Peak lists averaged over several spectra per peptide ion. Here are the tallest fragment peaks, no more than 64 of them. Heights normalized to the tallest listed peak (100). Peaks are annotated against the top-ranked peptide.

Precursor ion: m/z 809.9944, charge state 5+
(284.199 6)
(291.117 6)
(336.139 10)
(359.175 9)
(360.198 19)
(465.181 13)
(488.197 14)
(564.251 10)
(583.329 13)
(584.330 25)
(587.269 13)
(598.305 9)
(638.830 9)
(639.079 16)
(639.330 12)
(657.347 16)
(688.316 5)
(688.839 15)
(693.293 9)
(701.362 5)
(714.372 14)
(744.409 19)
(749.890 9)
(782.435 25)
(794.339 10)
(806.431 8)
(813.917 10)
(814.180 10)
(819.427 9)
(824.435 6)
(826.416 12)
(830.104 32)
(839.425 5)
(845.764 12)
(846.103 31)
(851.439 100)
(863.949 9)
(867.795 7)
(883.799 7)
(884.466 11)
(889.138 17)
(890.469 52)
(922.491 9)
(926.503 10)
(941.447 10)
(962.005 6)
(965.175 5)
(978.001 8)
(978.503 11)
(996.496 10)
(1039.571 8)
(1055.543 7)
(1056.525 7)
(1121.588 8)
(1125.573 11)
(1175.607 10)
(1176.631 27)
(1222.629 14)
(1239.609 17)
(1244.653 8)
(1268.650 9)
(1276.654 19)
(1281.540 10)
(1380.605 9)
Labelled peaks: [(336.14, "b3"), (359.18, "internal MQV"), (465.18, "b4"), (488.20, "internal PMMQ"), (564.25, "b5"), (587.27, "internal PMMQV"), (598.31, "y4"), (693.29, "b6"), (794.34, "b7"), (819.43, "y22+++"), (826.42, "y6"), (922.49, "y25+++"), (941.45, "y7"), (965.18, "y26+++"), (978.00, "y16-H2O++"), (978.50, "y16-H2O++ iso1"), (1056.53, "y17-NH3++"), (1125.57, "y9"), (1268.65, "y23-NH3++"), (1281.54, "b11"), (1380.61, "b12")]
Best candidate: GFMEVETPMMQVIPGGAAARPFITHHN[Deamidated]ALDLDM[Oxidation]YLR
Reliability: likely
Close rivals: GFMEVETPMMQ[Deamidated]VIPGGAAARPFITHHNALDLDM[Oxidation]YLR (unlikely)
Protein: Lysine--tRNA ligase (lysS, P0A8N3)
Location: 202-237
Taxon: Escherichia coli

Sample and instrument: The sample originates from Escherichia coli. Peptides were fragmented with HCD.